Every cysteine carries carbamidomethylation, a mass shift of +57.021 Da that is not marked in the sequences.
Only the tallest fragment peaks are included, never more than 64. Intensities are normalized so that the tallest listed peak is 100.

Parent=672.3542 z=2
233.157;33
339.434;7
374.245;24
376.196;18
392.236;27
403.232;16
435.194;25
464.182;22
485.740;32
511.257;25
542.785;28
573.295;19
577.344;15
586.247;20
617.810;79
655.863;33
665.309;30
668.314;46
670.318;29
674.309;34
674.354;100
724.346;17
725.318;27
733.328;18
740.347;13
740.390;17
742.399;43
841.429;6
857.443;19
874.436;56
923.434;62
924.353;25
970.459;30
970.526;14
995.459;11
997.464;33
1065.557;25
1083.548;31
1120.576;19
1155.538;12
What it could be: {"IFLETHNISNR": "99%"}
PTMs: none | Formula: C59H94N18O18 | Monoisotopic mass: 1342.6993 Da | Precursor mass error: -4.1 ppm | Cleavages seen: 5 of 10 | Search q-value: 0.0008 | Protein: Glycosyltransferase involved in cell wall bisynthesis (SAMN05444388_105262, A0A1M5P7C7) | Location: 5-15
Ions assigned: 374.245 [b3] | 376.196 [y3] | 485.740 [y8²⁺] | 740.390 [y6] | 841.429 [y7] | 970.459 [y8] | 1065.557 [y9-H2O] | 1083.548 [y9]

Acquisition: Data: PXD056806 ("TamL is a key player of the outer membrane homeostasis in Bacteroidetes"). Sample origin: Flavobacterium johnsoniae. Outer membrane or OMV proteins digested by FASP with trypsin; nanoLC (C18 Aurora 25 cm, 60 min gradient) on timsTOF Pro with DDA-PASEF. Experimental condition: medium: CYE medium. Protease for the digest: trypsin. Recorded on timsTOF Pro.